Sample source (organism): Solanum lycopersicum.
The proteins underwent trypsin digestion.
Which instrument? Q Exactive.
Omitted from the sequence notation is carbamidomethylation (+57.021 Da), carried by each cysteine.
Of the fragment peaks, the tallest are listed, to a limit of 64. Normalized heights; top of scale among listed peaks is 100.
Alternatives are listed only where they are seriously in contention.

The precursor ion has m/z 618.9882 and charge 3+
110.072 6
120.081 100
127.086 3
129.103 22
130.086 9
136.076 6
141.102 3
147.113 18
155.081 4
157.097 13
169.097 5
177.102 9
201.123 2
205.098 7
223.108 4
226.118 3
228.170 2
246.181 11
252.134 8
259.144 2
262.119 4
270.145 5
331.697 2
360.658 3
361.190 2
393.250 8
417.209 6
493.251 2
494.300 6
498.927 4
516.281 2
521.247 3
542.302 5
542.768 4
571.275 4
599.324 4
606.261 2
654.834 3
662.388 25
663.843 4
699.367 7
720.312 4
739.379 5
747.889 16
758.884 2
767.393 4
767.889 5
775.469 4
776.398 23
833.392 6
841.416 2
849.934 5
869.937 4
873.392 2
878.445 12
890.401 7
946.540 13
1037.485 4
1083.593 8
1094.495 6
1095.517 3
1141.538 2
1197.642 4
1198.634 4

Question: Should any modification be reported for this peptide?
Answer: No modifications to list.

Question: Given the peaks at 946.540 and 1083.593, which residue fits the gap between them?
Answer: The distance between the peaks is 137.053, which fits the residue mass of histidine (H), 137.059.

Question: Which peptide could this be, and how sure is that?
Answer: VGFGPAENHGNLPATFVK (prob. 99%)

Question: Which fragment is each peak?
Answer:
* 120.081 = imm(F)
* 662.388 = y6
* 776.398 = y15²⁺
* 129.103 = a2
* 147.113 = y1
* 747.889 = y14²⁺
* 946.540 = y9
* 157.097 = b2
* 878.445 = y17²⁺
* 246.181 = y2
* 177.102 = internal GF-CO
* 130.086 = y1-NH3
* 393.250 = y3
* 252.134 = internal PAT-H2O
* 1083.593 = y10
* 699.367 = y13²⁺
* 205.098 = internal GF
* 110.072 = imm(H)
* 494.300 = y4
* 169.097 = internal PA
* 849.934 = y16²⁺
* 739.379 = y14-NH3²⁺
* 767.889 = y15-NH3²⁺
* 270.145 = internal PAT
* 542.302 = y10²⁺
* 599.324 = y11²⁺
* 1197.642 = y11
* 767.393 = y15-H2O²⁺
* 663.843 = y12²⁺
* 869.937 = y17-NH3²⁺
* 775.469 = y7
* 262.119 = internal GFG
* 155.081 = internal GP
* 127.086 = internal GP-CO
* 141.102 = internal PA-CO
* 226.118 = internal GPA
* 654.834 = y12-H2O²⁺
* 331.697 = y6²⁺
* 606.261 = internal PAENHG
* 516.281 = internal PATFV
* 841.416 = y16-NH3²⁺
* 228.170 = y2-H2O
* 361.190 = b4

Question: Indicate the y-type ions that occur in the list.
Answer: y1, y2, y3, y4, y6, y7, y9, y10, y11, y12, y13, y14, y15, y16 and y17.

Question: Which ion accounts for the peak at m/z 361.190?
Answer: That peak, m/z 361.190, is b4: the first 4 residues (VGFG), charge 1+.